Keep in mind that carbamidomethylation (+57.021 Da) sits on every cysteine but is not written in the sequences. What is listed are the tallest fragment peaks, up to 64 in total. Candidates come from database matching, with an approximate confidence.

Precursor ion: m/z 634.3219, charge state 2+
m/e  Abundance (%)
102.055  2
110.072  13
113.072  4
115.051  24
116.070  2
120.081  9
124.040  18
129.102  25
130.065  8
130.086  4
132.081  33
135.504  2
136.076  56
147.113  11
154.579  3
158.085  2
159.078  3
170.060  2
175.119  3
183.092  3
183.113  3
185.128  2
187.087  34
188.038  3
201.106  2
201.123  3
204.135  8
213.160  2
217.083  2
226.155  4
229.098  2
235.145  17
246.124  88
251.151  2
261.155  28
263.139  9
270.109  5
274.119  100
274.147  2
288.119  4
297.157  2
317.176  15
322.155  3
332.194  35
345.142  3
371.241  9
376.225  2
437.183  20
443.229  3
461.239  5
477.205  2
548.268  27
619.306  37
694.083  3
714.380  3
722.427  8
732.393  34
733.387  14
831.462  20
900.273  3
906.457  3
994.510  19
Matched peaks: 147.113 [y1]; 204.135 [y2]; 261.155 [y3]; 332.194 [y4]; 461.239 [y5]; 548.268 [y6]; 619.306 [y7]; 732.393 [y8]; 831.462 [y9]; 274.119 [b2]; 437.183 [b3]; 129.102 [y1-H2O]; 130.086 [y1-NH3]; 443.229 [y5-H2O]; 714.380 [y8-H2O]; 246.124 [a2]; 115.051 [int(GG)]; 159.078 [int(AS)]; 185.128 [int(LA)]; 213.160 [int(VL)]; 217.083 [int(SE)]; 235.145 [int(YV-CO)]; 263.139 [int(YV)]; 270.109 [int(ASE-H2O)]; 288.119 [int(ASE)]; 345.142 [int(SEAG)]; 376.225 [int(YVL)]; 102.055 [E immonium]; 136.076 [Y immonium]
Proposed sequence: SWYVLASEAGGK
Certainty: firm
Modified residues: none
Elemental formula: C58H86N14O18
Mass error: +3.8 ppm
Matched intensity: 71%
Bond coverage: 10 of 11
From protein: Methyl-accepting chemotaxis protein (TPE_0434, S5ZS85)
Neutral mass: 1266.629 Da

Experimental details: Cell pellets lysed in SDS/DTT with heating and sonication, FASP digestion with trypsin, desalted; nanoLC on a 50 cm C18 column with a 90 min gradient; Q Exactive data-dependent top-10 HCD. The sample: organism: Treponema pedis; material: cell pellet. The digesting enzyme was trypsin. Mass spectrometer used: Q Exactive.